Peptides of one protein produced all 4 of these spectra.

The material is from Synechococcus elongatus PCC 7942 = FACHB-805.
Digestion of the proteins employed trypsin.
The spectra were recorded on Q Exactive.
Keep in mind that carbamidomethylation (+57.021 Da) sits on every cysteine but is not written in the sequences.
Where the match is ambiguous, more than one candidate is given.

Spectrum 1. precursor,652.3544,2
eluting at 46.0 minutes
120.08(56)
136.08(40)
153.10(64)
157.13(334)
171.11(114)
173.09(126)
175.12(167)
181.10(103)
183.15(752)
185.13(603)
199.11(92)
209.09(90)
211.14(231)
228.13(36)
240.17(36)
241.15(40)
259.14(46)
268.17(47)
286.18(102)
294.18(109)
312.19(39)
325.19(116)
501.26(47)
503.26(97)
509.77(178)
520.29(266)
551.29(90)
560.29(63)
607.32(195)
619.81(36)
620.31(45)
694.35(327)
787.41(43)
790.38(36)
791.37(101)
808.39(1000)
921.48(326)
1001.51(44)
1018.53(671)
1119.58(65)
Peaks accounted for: 120.08: imm. F | 157.13: a2+ | 171.11: internal TP-CO | 173.09: internal AT | 175.12: y1+ | 181.10: internal TP-H2O | 183.15: internal PI-CO | 185.13: b2+ | 199.11: internal TP | 211.14: internal PI | 228.13: internal IN | 259.14: y2-NH3+ | 268.17: b3-H2O+ | 286.18: b3+ | 294.18: internal TPI-H2O | 312.19: internal TPI | 325.19: internal PIN | 501.26: y9-NH3++ | 503.26: y4-NH3+ | 509.77: y9++ | 520.29: y4+ | 551.29: y10-H2O++ | 560.29: y10++ | 607.32: y5+ | 694.35: y6+ | 790.38: y7-H2O+ | 791.37: y7-NH3+ | 808.39: y7+ | 921.48: y8+ | 1001.51: y9-NH3+ | 1018.53: y9+ | 1119.58: y10+
Putative peptide: LATPINSSPFTR, 0.99

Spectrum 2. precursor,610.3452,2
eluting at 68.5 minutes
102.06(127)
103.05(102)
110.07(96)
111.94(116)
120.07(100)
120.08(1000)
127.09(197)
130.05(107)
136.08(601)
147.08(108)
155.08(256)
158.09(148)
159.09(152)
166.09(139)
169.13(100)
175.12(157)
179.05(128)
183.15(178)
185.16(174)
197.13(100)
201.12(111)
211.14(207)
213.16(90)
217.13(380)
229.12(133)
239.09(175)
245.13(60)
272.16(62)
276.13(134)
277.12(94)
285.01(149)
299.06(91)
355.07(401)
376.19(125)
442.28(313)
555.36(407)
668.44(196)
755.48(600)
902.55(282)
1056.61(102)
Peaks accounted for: 120.08: imm. F | 127.09: internal GP-CO | 136.08: imm. Y | 155.08: internal GP | 158.09: y1-NH3+ | 175.12: y1+ | 183.15: internal PL-CO | 201.12: internal SI | 211.14: internal PL | 217.13: internal PF-CO | 245.13: internal PF | 442.28: y4+ | 555.36: y5+ | 668.44: y6+ | 755.48: y7+ | 902.55: y8+ | 1056.61: y10+
Putative peptide: YGPFSILGPLR, 0.99

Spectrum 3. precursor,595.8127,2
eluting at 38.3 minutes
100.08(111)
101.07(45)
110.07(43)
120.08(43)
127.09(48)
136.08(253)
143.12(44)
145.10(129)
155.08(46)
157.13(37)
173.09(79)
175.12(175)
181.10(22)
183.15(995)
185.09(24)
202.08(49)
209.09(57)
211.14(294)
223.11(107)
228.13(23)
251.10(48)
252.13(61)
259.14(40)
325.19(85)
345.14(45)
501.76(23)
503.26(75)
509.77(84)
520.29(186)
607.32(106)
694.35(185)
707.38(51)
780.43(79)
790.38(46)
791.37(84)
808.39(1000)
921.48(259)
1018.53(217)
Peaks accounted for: 120.08: imm. F | 145.10: a2+ | 155.08: b2-H2O+ | 173.09: b2+ | 175.12: y1+ | 183.15: internal PI-CO | 185.09: internal SP | 202.08: internal NS | 211.14: internal PI | 228.13: internal IN | 252.13: b3-H2O+ | 259.14: y2-NH3+ | 325.19: internal PIN | 503.26: y4-NH3+ | 509.77: y9++ | 520.29: y4+ | 607.32: y5+ | 694.35: y6+ | 790.38: y7-H2O+ | 791.37: y7-NH3+ | 808.39: y7+ | 921.48: y8+ | 1018.53: y9+
Putative peptide: ATPINSSPFTR, 0.99

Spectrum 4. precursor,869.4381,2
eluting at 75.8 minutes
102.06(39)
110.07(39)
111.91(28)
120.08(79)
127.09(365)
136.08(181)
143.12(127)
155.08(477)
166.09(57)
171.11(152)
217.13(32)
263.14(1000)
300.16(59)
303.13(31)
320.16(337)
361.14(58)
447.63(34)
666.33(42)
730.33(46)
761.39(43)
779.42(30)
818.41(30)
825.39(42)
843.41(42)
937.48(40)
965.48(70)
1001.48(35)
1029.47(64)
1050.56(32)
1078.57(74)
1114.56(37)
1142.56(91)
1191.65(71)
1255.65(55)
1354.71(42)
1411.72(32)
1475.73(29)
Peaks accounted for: 102.06: imm. E | 110.07: imm. H | 120.08: imm. F | 127.09: internal GP-CO | 136.08: imm. Y | 143.12: a2+ | 155.08: internal GP | 166.09: y1+ | 171.11: b2+ | 263.14: y2+ | 300.16: b3+ | 320.16: y3+ | 761.39: b8-CH4SO+ | 818.41: b9-CH4SO+ | 825.39: b8+ | 965.48: b10-CH4SO+ | 1029.47: b10+ | 1078.57: b11-CH4SO+ | 1114.56: a11+ | 1142.56: b11+ | 1191.65: b12-CH4SO+ | 1255.65: b12+ | 1354.71: b13-CH4SO+ | 1475.73: b14+
Putative peptide: GLEIGM[Oxidation]AHGFLLYGPF, 0.99

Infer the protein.
Photosystem I reaction center subunit XI (psaL, P95822).

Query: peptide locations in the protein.
LATPINSSPFTR (17-28), ATPINSSPFTR (18-28), GLEIGMAHGFLLYGPF (47-62), YGPFSILGPLR (59-69).

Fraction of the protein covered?
That is 35 of 166 residues, so 21%.